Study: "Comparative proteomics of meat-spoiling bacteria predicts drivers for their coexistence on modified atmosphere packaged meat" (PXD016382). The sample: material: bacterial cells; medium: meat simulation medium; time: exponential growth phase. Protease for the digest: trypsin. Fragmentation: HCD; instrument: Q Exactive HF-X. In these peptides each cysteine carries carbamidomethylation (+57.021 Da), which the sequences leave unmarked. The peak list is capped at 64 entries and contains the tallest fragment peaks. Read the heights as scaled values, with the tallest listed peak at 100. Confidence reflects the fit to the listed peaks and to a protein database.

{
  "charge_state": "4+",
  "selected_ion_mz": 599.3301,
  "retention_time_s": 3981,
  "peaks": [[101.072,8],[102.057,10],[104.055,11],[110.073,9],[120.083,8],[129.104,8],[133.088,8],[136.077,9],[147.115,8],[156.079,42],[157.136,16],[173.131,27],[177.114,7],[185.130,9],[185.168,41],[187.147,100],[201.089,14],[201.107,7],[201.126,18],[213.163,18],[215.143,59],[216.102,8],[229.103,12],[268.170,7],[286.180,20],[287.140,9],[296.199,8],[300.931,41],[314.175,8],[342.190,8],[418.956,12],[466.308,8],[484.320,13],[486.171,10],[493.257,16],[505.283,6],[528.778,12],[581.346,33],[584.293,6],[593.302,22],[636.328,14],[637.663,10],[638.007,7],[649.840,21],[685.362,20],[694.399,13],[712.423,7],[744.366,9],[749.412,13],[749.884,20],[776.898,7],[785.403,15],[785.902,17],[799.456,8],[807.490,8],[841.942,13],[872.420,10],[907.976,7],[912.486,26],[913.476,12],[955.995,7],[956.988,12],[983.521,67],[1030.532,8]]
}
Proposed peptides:
  VLTVAPMLAEAIEAIQNHHSIH, 0.99
Elemental formula: C106H172N30O31S
Monoisotopic mass: 2393.2525 Da
Precursor error: +16.2 ppm
Intensity explained: 41%
Cleavages seen: 13 of 21
Protein match: Putative ribose-phosphate pyrophosphokinase (prs, A0A1D2LG69)
Taxon: Brochothrix thermosphacta
Measured neutral mass: 2393.291 Da
Fragment annotation: 101.072 immonium Q, 102.057 immonium E, 104.055 immonium M, 110.073 immonium H, 156.079 y1, 185.168 a2, 213.163 b2, 268.170 int(VAP), 296.199 b3-H2O, 314.175 int(LAE), 342.190 int(PML), 466.308 b5-H2O, 484.320 b5, 493.257 y4, 528.778 y9²⁺, 584.293 y10-H2O²⁺, 593.302 y10²⁺, 637.663 y17³⁺, 649.840 y11²⁺, 685.362 y12²⁺, 694.399 b7-H2O, 712.423 b7, 744.366 y6, 749.884 y13²⁺, 776.898 y14-NH3²⁺, 785.403 y14²⁺, 785.902 y14²⁺ M+1, 807.490 b8-H2O, 841.942 y15²⁺, 872.420 y7, 955.995 y17²⁺